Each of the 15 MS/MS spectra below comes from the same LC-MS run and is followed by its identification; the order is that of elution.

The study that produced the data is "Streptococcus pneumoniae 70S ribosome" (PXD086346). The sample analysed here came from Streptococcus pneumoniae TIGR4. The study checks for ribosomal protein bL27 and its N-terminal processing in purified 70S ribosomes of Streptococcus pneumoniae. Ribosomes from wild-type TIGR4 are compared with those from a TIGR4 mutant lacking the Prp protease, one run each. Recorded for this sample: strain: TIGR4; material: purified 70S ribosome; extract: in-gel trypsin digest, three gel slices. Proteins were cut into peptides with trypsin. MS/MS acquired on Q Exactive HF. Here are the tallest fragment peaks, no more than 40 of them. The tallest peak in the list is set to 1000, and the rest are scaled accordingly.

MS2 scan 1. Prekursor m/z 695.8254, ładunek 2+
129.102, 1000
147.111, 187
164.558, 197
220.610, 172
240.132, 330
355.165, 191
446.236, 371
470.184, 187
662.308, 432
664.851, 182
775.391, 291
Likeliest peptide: EKDDQLSEGNQK
Confidence: 90%
Modified residues: none
Mass error: -0.7 ppm
Explained intensity: 84%
Cleavages seen: 4 of 11
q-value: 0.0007
Protein match: Peptidoglycan-N-acetylglucosamine deacetylase (pgdA, Q8DP63)
Measured neutral mass: 1389.636 Da
Matched peaks: 129.102: y1-H2O, 662.308: y6, 446.236: y4, 240.132: b2-H2O, 775.391: y7, 355.165: b3-H2O, 470.184: b4-H2O, 147.111: y1

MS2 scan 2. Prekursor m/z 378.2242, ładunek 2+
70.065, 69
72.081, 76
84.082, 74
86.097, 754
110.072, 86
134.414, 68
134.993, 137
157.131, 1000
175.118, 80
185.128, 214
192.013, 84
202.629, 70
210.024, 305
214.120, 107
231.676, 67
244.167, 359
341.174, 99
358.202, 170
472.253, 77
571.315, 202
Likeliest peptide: AIVNNPK
Confidence: 95%
Modified residues: none
Mass error: +0.1 ppm
Explained intensity: 78%
Cleavages seen: 4 of 6
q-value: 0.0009
Protein match: Cell division ATP-binding protein FtsE (ftsE, Q8DQH4)
Measured neutral mass: 754.434 Da
Matched peaks: 157.131: a2, 86.097: L/I immonium, 244.167: y2, 185.128: b2, 571.315: y5, 358.202: y3, 214.120: VN internal, 341.174: y3-NH3, 472.253: y4, 72.081: V immonium, 84.082: K-NH3 immonium, 70.065: P immonium

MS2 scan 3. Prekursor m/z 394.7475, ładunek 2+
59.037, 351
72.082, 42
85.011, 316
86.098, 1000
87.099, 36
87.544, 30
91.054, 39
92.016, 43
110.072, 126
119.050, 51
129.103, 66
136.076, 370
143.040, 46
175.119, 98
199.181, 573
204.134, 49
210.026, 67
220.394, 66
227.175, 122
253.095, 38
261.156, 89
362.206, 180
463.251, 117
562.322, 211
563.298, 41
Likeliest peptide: LIVTTGGK
Confidence: 99%
Modified residues: none
Mass error: +0.1 ppm
Explained intensity: 59%
Cleavages seen: 5 of 7
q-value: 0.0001
Protein match: Pyridine nucleotide-disulphide oxidoreductase (SP_0741, A0A0H2UPF6)
Measured neutral mass: 787.480 Da
Matched peaks: 86.098: L/I immonium, 199.181: a2, 562.322: y6, 362.206: y4, 227.175: b2, 463.251: y5, 261.156: y3, 129.103: y1-H2O, 204.134: y2, 72.082: V immonium

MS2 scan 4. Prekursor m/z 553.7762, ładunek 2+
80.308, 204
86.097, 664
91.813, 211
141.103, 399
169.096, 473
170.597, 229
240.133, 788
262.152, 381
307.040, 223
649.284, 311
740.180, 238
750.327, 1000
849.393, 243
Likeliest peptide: GSLVTSANDSR
Confidence: 90%
Modified residues: none
Mass error: +1.3 ppm
Explained intensity: 63%
Cleavages seen: 4 of 10
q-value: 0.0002
Protein match: Glycosyl transferase (SP_1838, A0A0H2URP3)
Measured neutral mass: 1105.538 Da
Matched peaks: 750.327: y7, 240.133: b3-H2O, 86.097: L/I immonium, 262.152: y2, 649.284: y6, 849.393: y8

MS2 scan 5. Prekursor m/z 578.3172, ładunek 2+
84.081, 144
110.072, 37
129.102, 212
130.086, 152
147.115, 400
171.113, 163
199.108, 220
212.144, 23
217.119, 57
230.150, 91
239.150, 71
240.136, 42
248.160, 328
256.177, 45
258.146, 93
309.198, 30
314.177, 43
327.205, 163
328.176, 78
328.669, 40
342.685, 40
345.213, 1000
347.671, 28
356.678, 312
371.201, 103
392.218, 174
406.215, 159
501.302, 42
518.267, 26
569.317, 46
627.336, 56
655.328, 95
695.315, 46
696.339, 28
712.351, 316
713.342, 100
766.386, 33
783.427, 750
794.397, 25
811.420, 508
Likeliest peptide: VRDFHGVPTK
Confidence: 99%
Modified residues: none
Mass error: +0.2 ppm
Explained intensity: 88%
Cleavages seen: 8 of 9
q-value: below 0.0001
Protein match: Large ribosomal subunit protein uL5 (rplE, Q97SV1)
Measured neutral mass: 1154.620 Da
Matched peaks: 345.213: y3, 783.427: a7, 811.420: b7, 147.115: y1, 248.160: y2, 712.351: b6, 356.678: b6^2, 199.108: PT internal, 129.102: y1-H2O, 327.205: y3-H2O, 171.113: PT-CO internal, 406.215: b7^2, 130.086: y1-NH3, 84.081: K-NH3 immonium, 371.201: b3, 655.328: b5, 230.150: y2-H2O, 239.150: b2-NH3, 627.336: a5, 569.317: parent-H2O^2, 695.315: b6-NH3, 256.177: b2, 501.302: y5, 110.072: H immonium, 347.671: b6-H2O^2, 518.267: b4, 794.397: b7-NH3

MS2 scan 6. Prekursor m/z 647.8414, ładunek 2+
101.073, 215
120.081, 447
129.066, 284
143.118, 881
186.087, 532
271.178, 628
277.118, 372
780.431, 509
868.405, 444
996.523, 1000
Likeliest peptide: GAGISENYTVRK
Confidence: 90%
Modified residues: none
Mass error: +0.4 ppm
Explained intensity: 48%
Cleavages seen: 4 of 11
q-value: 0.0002
Protein match: Large ribosomal subunit protein bL19 (rplS, Q97QC6)
Measured neutral mass: 1293.668 Da
Matched peaks: 996.523: y8, 186.087: b3, 780.431: y6, 129.066: b2, 101.073: a2

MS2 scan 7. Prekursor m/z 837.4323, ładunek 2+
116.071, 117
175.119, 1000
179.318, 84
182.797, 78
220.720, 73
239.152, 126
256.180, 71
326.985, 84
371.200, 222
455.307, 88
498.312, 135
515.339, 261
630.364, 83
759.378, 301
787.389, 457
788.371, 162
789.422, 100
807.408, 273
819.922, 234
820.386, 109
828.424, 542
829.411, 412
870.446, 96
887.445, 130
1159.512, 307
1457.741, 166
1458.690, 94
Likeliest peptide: VRDLTSDQEDAIRR
Confidence: 90%
Modified residues: none
Mass error: +0.5 ppm
Explained intensity: 57%
Cleavages seen: 6 of 13
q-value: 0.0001
Protein match: Small ribosomal subunit protein uS13 (rpsM, P66392)
Measured neutral mass: 1672.850 Da
Matched peaks: 175.119: y1, 828.424: parent-H2O^2, 787.389: b7, 1159.512: b10, 515.339: y4, 371.200: b3, 498.312: y4-NH3, 239.152: b2-NH3, 870.446: y7-NH3, 630.364: y5, 256.180: b2

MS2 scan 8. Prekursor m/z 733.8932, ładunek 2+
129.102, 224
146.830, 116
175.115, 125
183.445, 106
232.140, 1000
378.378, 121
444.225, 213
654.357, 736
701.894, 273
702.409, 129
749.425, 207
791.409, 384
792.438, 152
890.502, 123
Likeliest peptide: KLM[Oxidation]STVHPLPDGR
Confidence: 90%
Modified residues: oxidation on M3
Mass error: +0.5 ppm
Explained intensity: 75%
Cleavages seen: 5 of 12
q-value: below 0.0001
Protein match: P-type Ca(2+) transporter (SP_1551, A0A0H2UQU8)
Measured neutral mass: 1465.772 Da
Matched peaks: 232.140: y2, 654.357: y6, 791.409: y7, 701.894: parent-CH4SO^2, 444.225: y4, 749.425: b7-CH4SO, 890.502: y8

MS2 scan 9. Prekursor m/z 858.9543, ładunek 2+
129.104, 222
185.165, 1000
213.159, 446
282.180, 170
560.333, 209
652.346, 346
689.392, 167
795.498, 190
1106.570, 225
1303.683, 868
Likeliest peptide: VISNPTSSLEEGKEVK
Confidence: 90%
Modified residues: none
Mass error: -0.1 ppm
Explained intensity: 89%
Cleavages seen: 4 of 15
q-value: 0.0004
Protein match: Uncharacterized protein (SP_0785, A0A0H2UPI5)
Measured neutral mass: 1715.894 Da
Matched peaks: 185.165: a2, 1303.683: y12, 213.159: b2, 652.346: y12^2, 129.104: y1-H2O, 560.333: y5, 282.180: b3-H2O, 689.392: y6

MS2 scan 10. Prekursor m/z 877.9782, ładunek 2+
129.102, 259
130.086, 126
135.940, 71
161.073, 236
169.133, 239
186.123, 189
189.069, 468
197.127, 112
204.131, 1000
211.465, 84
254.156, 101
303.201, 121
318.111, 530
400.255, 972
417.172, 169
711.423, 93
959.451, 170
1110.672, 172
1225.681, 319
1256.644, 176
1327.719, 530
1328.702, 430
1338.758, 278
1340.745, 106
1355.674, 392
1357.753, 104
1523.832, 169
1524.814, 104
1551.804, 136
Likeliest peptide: GMEVLDTGRPISVPVGK
Confidence: 99%
Modified residues: none
Mass error: +1.2 ppm
Explained intensity: 77%
Cleavages seen: 10 of 16
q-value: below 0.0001
Protein match: ATP synthase subunit beta (atpD, Q97PT6)
Measured neutral mass: 1753.942 Da
Matched peaks: 204.131: y2, 400.255: y4, 318.111: b3, 189.069: b2, 1355.674: b13, 1225.681: y12, 1338.758: y13, 129.102: y1-H2O, 169.133: VP-CO internal, 161.073: a2, 186.123: y2-H2O, 1256.644: b12, 1110.672: y11, 959.451: b9, 417.172: b4, 1551.804: b15, 130.086: y1-NH3, 303.201: y3, 197.127: VP internal

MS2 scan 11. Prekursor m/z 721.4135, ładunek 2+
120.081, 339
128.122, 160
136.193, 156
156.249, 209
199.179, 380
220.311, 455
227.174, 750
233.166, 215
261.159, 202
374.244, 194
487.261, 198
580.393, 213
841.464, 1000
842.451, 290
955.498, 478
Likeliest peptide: ILFLNPGSISQPR
Confidence: 90%
Modified residues: none
Mass error: +2.5 ppm
Explained intensity: 72%
Cleavages seen: 5 of 12
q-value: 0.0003
Protein match: Phosphoesterase (SP_1879, A0A0H2URP5)
Measured neutral mass: 1440.812 Da
Matched peaks: 841.464: y8, 227.174: b2, 955.498: y9, 199.179: a2, 120.081: F immonium, 233.166: LF-CO internal, 261.159: LF internal, 487.261: y4, 374.244: b3

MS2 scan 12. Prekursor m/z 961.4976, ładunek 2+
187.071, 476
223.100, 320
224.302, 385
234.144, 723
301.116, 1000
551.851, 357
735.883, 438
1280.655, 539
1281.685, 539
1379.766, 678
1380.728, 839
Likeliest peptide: GENLEVTEAIRDYVVSK
Confidence: 90%
Modified residues: none
Mass error: +0.7 ppm
Explained intensity: 46%
Cleavages seen: 4 of 16
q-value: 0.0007
Protein match: Ribosome hibernation promoting factor (yfiA, A0A0H2US65)
Measured neutral mass: 1920.981 Da
Matched peaks: 301.116: b3, 234.144: y2, 1379.766: y12, 187.071: b2

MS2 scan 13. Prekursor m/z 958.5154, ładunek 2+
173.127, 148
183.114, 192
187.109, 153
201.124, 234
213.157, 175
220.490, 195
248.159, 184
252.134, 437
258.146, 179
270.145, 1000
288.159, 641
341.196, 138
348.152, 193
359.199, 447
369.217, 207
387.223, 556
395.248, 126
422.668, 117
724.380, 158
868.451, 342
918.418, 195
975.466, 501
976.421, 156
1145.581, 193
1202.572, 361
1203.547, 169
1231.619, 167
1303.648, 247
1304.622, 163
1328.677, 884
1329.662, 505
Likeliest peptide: SSLVILTGGLGPTEDDLTK
Confidence: 90%
Modified residues: none
Mass error: +0.7 ppm
Explained intensity: 48%
Cleavages seen: 7 of 18
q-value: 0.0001
Protein match: Putative competence-damage inducible protein (cinA, P54184)
Measured neutral mass: 1915.016 Da
Matched peaks: 270.145: b3-H2O, 288.159: b3, 387.223: b4, 975.466: y9, 1202.572: y12, 1303.648: y13, 201.124: SL internal, 369.217: b4-H2O, 1145.581: y11, 183.114: SL-H2O internal, 248.159: y2, 173.127: SL-CO internal

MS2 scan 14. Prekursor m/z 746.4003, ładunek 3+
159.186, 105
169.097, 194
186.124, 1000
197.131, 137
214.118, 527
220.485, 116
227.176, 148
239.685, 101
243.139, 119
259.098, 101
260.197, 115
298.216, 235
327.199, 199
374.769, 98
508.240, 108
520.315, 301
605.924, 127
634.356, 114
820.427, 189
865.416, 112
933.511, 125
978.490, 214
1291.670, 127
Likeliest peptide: NVILAIEGHDELLADNPYLK
Confidence: 90%
Modified residues: none
Mass error: +2.3 ppm
Explained intensity: 59%
Cleavages seen: 7 of 19
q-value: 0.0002
Protein match: Phosphoenolpyruvate carboxylase (ppc, Q97QX6)
Measured neutral mass: 2236.179 Da
Matched peaks: 186.124: a2, 214.118: b2, 520.315: y4, 327.199: b3, 820.427: y7, 227.176: IL internal, 933.511: y8, 260.197: y2, 634.356: y5

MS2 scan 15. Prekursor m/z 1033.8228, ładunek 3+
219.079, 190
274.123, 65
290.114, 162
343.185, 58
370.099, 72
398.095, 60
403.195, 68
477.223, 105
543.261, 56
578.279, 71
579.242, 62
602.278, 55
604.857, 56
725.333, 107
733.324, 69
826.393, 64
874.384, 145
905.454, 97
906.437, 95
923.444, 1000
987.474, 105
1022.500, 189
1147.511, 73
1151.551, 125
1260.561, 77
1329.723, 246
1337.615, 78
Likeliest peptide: M[Oxidation]AALGEEGVLC[Carbamidomethyl]LLSDSTNAEVPTFTNSEK
Confidence: 90%
Modified residues: oxidation on M1 and carbamidomethylation on C11
Mass error: +1.3 ppm
Explained intensity: 73%
Cleavages seen: 13 of 28
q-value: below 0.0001
Protein match: Ribonuclease J (rnj, A0A0H2UN05)
Measured neutral mass: 3098.447 Da
Matched peaks: 923.444: y8, 219.079: b2, 1022.500: y9, 290.114: b3, 874.384: b9, 1151.551: y10, 725.333: y6, 987.474: b10, 477.223: y4, 905.454: y8-H2O, 906.437: y8-NH3, 1147.511: b11, 578.279: y5, 403.195: b4, 826.393: y7